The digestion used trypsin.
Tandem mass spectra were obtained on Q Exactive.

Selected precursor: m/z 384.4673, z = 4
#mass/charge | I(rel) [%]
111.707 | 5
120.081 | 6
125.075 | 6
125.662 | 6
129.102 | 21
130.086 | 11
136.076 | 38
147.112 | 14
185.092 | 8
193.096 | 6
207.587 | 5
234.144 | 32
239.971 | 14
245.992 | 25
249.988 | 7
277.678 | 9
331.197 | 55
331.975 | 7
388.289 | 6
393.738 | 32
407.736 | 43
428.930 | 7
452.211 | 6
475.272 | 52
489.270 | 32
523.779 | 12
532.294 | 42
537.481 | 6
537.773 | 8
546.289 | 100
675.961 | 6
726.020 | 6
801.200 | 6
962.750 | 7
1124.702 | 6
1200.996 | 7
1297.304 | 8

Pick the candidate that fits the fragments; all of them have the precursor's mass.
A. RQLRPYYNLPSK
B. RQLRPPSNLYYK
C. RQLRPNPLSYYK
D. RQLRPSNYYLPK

Candidate A. The number of matched b and y ions is 7 for A, 3 for B, 2 for C and 2 for D.

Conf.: 0.99
Annotation:
147.112 y(1)
234.144 y(2)
331.197 y(3)
277.678 b(4)^2
407.736 b(6)^2
489.270 b(7)^2
546.289 b(8)^2
129.102 y(1)-H2O
130.086 y(1)-NH3
537.773 b(8)-NH3^2
185.092 int. PS
136.076 imm. Y